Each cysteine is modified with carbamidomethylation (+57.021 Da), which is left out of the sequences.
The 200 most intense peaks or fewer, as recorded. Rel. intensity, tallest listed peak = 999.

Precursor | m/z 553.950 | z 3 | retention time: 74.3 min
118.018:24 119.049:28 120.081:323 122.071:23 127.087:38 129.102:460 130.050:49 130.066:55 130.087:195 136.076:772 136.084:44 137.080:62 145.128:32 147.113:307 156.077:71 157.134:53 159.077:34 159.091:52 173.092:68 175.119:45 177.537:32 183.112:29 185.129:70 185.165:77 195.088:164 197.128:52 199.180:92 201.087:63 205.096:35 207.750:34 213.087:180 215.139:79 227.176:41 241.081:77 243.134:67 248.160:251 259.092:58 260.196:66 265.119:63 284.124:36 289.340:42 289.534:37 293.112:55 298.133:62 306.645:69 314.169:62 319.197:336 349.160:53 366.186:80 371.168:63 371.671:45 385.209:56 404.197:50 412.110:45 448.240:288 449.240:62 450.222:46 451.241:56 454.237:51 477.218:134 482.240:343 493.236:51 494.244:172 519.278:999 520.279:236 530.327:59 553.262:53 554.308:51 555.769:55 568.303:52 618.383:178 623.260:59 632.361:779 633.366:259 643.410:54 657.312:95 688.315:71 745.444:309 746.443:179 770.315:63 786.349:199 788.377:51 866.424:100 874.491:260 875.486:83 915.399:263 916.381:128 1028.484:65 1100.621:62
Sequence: [+43.0058]-GHKQYEELLAEATK
Probability: 0.95
Calculated mass: 1658.8264 Da
Bonds covered: 11 of 13
Protein's organism: Homo sapiens
Peak annotations: 129.102 = y1-H2O | 130.087 = y1-NH3 | 136.076 = imm Y | 137.080 = imm Y isotope | 147.113 = y1 | 157.134 = int. LA-CO | 173.092 = int. AT | 185.129 = int. LA | 199.180 = int. LL-CO | 201.087 = int. AE | 215.139 = int. EL-CO | 227.176 = int. LL | 241.081 = int. EE-H2O | 243.134 = int. EL | 248.160 = y2 | 259.092 = int. EE | 265.119 = int. YE-CO | 293.112 = int. YE | 314.169 = int. LAE | 319.197 = y3 | 349.160 = b3-NH3 | 366.186 = b3 | 385.209 = int. LAEA | 448.240 = y4 | 449.240 = y4 isotope | 477.218 = b4-NH3 | 494.244 = b4 | 519.278 = y5 | 520.279 = y5 isotope | 632.361 = y6 | 633.366 = y6 isotope | 657.312 = b5 | 745.444 = y7 | 746.443 = y7 isotope | 786.349 = b6 | 874.491 = y8 | 915.399 = b7 | 1028.484 = b8

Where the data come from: Sample: Homo sapiens. Experimental condition: strain: LoVo. Cleavage enzyme: trypsin. Fragment ions were generated by HCD.